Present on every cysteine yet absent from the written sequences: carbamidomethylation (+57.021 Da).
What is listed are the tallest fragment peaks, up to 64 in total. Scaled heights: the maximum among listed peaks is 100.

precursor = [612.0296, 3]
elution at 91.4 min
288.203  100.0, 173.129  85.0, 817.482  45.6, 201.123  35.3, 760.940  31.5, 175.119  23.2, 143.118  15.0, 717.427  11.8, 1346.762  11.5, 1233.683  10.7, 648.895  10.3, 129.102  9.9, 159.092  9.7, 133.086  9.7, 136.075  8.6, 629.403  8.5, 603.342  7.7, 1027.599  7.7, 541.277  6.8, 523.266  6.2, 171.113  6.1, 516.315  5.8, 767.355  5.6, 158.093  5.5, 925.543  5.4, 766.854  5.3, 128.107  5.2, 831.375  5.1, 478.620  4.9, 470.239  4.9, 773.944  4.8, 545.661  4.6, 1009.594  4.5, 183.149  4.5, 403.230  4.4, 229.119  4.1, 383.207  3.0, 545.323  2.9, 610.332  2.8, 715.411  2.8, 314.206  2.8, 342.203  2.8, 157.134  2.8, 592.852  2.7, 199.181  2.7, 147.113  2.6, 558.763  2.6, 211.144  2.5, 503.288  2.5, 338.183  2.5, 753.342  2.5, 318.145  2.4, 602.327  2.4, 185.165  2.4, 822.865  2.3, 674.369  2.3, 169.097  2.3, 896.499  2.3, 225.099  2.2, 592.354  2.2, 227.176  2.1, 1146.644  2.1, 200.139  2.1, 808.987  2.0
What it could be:
* SILSHIRPAMVLLDLR | secure
Calculated monoisotopic mass: 1833.0659 Da
Matched intensity: 70%
Bonds covered: 11 of 15
Residues the ladder does not order: S1-I2, P8-V11
Marked peaks: 158.093 y1-NH3; 169.097 PA internal; 173.129 a2; 175.119 y1; 199.181 IL-CO internal; 201.123 b2; 225.099 SH internal; 227.176 IL internal; 229.119 LD internal; 288.203 y2; 314.206 b3; 338.183 LSH internal; 342.203 LLD internal; 403.230 y3; 516.315 y4; 545.323 y14(3+); 545.661 y14(3+) iso1; 592.354 y10(2+); 592.852 y10(2+) iso1; 603.342 b11(2+); 629.403 y5; 648.895 y11(2+); 717.427 y12(2+); 760.940 y13(2+); 773.944 b14(2+); 817.482 y14(2+); 1009.594 y9-H2O; 1027.599 y9

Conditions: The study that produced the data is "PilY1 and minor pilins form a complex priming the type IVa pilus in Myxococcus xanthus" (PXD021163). Sample origin: Myxococcus xanthus DK 1622. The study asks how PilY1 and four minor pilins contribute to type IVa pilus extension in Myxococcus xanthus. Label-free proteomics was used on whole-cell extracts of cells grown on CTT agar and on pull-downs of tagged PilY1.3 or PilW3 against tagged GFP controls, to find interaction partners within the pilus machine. Conditions of this sample: strain: DK1622 derivative. Proteolysis: trypsin. The measurements were made on Q Exactive.